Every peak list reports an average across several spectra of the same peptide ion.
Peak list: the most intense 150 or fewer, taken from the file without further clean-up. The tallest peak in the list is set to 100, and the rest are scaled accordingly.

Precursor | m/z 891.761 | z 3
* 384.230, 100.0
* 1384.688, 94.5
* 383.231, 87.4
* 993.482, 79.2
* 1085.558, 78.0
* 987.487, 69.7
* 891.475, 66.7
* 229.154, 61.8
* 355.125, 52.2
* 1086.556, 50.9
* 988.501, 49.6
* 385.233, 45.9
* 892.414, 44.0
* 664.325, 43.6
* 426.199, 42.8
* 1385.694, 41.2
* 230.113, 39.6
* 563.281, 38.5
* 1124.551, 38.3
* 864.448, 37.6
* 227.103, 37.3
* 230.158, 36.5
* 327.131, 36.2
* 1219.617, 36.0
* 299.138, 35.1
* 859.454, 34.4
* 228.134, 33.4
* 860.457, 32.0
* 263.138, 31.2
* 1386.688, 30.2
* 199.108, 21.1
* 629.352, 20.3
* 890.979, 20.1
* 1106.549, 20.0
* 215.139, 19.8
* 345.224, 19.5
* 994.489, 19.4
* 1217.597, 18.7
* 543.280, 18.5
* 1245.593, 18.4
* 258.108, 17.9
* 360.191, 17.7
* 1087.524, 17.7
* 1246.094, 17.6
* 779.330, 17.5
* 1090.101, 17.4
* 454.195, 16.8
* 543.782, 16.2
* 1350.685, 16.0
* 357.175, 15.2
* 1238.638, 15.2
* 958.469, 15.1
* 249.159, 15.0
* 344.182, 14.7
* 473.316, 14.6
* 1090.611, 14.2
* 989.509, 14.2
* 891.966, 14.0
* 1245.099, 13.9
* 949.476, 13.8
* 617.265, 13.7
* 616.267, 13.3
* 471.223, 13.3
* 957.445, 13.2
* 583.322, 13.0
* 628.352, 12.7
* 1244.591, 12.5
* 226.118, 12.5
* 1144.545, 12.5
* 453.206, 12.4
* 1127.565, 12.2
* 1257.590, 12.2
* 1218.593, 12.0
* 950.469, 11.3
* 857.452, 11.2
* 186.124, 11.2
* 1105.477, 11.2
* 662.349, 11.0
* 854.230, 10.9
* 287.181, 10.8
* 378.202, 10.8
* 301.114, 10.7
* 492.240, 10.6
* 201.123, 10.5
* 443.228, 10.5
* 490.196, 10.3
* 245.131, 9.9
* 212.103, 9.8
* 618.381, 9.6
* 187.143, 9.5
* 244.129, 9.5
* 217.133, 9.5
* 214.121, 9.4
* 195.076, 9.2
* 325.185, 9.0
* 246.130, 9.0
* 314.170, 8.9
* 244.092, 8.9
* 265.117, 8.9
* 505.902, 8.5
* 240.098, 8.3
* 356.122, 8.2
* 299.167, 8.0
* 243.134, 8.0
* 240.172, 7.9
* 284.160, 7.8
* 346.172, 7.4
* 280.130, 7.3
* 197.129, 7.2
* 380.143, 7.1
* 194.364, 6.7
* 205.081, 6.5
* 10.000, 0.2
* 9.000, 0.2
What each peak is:
b2	228.134
b3	357.175
y4	492.240
y5	563.281
y6	664.325
y8	864.448
y9	993.482
y9 iso1	994.489
Candidate peptides:
1) VQEYVANYIN(+0.98)ADWIESLTATSER, 0.50
2) VQEYVAN(+0.98)YINADWIESLTATSER, 0.40
Positional isomers that this scan does not fully resolve.
Protein: Phosphate acetyltransferase (pta, P0A9M8)

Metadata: Taxonomy: Escherichia coli. MS2 fragmentation method: HCD.